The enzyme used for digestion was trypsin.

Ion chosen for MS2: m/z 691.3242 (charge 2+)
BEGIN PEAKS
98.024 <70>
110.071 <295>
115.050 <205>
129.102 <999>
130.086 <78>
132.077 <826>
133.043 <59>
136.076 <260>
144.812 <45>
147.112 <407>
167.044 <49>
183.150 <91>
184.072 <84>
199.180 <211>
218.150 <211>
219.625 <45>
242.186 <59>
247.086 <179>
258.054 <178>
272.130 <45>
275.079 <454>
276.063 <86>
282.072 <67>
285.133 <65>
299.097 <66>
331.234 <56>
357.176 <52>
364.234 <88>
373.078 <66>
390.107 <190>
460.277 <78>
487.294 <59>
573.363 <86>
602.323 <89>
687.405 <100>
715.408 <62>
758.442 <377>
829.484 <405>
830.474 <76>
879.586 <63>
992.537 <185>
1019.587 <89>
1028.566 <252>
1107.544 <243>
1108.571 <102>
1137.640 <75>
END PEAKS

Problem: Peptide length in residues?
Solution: Number of residues: 12.

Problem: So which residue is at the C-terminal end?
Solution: Lysine (K)

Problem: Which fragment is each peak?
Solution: y1-H2O = 129.102; y1-NH3 = 130.086; Imm-C(cam) = 133.043; Imm-Y = 136.076; y1 = 147.112; y2 = 218.150; a2 = 247.086; b2-NH3 = 258.054; b2 = 275.079; int. C(cam)D = 276.063; y3 = 331.234; int. NIE = 357.176; b3-NH3 = 373.078; b3 = 390.107; y4 = 460.277; y5 = 573.363; y6 = 687.405; y7 = 758.442; y8 = 829.484; y9 = 992.537

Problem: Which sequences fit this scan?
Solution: NC(cam)DYAANIEIAK
Certainty: 99%

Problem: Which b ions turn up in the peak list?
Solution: b2 and b3.

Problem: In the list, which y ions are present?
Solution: y1, y2, y3, y4, y5, y6, y7, y8 and y9.